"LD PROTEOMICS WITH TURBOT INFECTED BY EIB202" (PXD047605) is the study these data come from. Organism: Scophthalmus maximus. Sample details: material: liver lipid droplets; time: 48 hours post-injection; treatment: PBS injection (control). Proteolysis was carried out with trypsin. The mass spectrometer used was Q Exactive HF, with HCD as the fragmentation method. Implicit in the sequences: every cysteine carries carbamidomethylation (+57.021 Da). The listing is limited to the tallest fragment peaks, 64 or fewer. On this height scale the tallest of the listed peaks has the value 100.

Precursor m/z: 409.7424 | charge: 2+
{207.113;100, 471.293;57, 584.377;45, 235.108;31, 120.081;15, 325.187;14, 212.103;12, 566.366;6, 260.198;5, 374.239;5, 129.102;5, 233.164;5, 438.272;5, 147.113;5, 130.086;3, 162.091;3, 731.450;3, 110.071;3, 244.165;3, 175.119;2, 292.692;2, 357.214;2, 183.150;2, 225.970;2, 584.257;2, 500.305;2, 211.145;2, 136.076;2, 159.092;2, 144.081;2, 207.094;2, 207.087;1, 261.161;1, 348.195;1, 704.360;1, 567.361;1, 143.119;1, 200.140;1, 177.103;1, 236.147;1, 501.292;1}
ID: SFLPNIK (firm)
Formula: C39H63N9O10
Calculated mass: 817.4698 Da
Precursor error: +0.6 ppm
Explained intensity: 90%
Bonds covered: 6 of 6
Identified fragments: F immonium 120.081; y1-H2O 129.102; y1-NH3 130.086; y1 147.113; internal-LP-CO 183.150; a2 207.113; internal-LP 211.145; internal-PN 212.103; internal-FL-CO 233.164; b2 235.108; y4++ 236.147; y2 260.198; internal-FL 261.161; y5++ 292.692; internal-LPN 325.187; b3 348.195; y3-NH3 357.214; y3 374.239; internal-LPNI 438.272; y4 471.293; y5 584.377; y6 731.450